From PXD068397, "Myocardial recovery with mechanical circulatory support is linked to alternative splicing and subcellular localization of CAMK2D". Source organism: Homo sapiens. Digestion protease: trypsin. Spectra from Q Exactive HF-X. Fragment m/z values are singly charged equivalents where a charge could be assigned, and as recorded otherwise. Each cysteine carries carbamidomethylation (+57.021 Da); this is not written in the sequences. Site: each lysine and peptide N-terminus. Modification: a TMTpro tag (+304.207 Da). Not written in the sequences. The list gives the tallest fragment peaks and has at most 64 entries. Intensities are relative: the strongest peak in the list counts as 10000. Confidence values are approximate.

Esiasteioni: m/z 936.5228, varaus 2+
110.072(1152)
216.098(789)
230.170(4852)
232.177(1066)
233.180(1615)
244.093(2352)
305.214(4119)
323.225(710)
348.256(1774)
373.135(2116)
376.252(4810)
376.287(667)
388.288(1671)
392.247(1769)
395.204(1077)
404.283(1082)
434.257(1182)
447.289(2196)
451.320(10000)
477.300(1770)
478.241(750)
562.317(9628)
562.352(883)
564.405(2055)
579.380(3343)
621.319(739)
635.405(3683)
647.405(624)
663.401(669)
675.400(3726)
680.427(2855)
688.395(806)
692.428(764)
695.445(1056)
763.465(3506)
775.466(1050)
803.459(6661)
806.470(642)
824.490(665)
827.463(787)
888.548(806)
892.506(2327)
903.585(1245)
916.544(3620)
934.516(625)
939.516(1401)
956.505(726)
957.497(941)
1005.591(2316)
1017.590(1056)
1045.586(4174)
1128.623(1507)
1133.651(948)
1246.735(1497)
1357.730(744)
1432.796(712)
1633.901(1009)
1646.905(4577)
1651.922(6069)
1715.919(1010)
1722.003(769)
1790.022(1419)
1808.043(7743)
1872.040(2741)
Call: AADLQLEM[+15.9949]TQK - 99%
Modifications: oxidation on M8
Precursor mass error: -0.5 ppm
Matched intensity: 56%
Backbone bonds with an ion: 10 of 10
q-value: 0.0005
Observed mass: 1871.031 Da
Order not fixed by the main ion series: none
Peak assignments:
110.072(1152) [n/a]
216.098(789) [n/a]
230.170(4852) [n/a]
232.177(1066) [n/a]
233.180(1615) [n/a]
244.093(2352) [n/a]
305.214(4119) [intact tag]
323.225(710) [n/a]
348.256(1774) [a1]
373.135(2116) [n/a]
376.252(4810) [b1]
376.287(667) [n/a]
388.288(1671) [n/a]
392.247(1769) [n/a]
395.204(1077) [n/a]
404.283(1082) [n/a]
434.257(1182) [n/a]
447.289(2196) [b2]
451.320(10000) [y1]
477.300(1770) [n/a]
478.241(750) [n/a]
562.317(9628) [b3]
562.352(883) [y2-NH3]
564.405(2055) [n/a]
579.380(3343) [y2]
621.319(739) [n/a]
635.405(3683) [n/a]
647.405(624) [a4]
663.401(669) [y3-NH3]
675.400(3726) [b4]
680.427(2855) [y3]
688.395(806) [n/a]
692.428(764) [n/a]
695.445(1056) [n/a]
763.465(3506) [y4-CH4SO]
775.466(1050) [a5]
803.459(6661) [b5]
806.470(642) [n/a]
824.490(665) [n/a]
827.463(787) [y4]
888.548(806) [a6]
892.506(2327) [y5-CH4SO]
903.585(1245) [n/a]
916.544(3620) [b6]
934.516(625) [n/a]
939.516(1401) [n/a]
956.505(726) [y5]
957.497(941) [n/a]
1005.591(2316) [y6-CH4SO]
1017.590(1056) [a7]
1045.586(4174) [b7]
1128.623(1507) [b8-CH4SO]
1133.651(948) [y7-CH4SO]
1246.735(1497) [y8-CH4SO]
1357.730(744) [b10-CH4SO]
1432.796(712) [y10-CH4SO]
1633.901(1009) [n/a]
1646.905(4577) [n/a]
1651.922(6069) [n/a]
1715.919(1010) [n/a]
1722.003(769) [n/a]
1790.022(1419) [n/a]
1808.043(7743) [n/a]
1872.040(2741) [precursor]